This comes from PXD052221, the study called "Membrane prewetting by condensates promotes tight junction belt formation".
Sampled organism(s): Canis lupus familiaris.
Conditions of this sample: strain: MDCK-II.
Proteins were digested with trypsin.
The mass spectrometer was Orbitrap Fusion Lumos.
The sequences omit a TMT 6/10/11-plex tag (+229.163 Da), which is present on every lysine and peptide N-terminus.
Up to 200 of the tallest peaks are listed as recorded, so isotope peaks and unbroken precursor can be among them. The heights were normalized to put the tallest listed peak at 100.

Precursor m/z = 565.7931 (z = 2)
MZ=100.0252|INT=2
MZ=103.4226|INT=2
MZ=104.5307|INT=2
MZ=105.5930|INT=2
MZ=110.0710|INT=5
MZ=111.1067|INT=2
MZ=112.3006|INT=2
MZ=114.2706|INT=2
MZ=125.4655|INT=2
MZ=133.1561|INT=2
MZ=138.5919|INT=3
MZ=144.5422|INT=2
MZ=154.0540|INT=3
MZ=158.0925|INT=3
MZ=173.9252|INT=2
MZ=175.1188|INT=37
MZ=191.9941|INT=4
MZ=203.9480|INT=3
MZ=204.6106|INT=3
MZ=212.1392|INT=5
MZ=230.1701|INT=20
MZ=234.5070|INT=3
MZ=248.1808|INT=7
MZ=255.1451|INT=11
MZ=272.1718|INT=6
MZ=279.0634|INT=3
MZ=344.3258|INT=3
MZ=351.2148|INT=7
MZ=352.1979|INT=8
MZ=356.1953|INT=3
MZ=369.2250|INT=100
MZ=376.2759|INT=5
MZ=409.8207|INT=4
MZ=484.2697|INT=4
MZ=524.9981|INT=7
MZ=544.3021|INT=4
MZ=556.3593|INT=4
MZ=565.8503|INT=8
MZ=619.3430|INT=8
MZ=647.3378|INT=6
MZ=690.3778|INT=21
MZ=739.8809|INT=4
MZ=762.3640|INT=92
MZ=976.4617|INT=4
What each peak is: 175.12 y1; 272.17 y2; 369.23 y3; 484.27 b2; 647.34 b3; 762.36 b4; 158.09 y1-NH3; 255.15 y2-NH3; 351.21 y3-H2O; 352.20 y3-NH3; 619.34 a3; 110.07 immonium H; 230.17 tag ion
Top candidate: TH[Oxidation]YDPPR [0.70]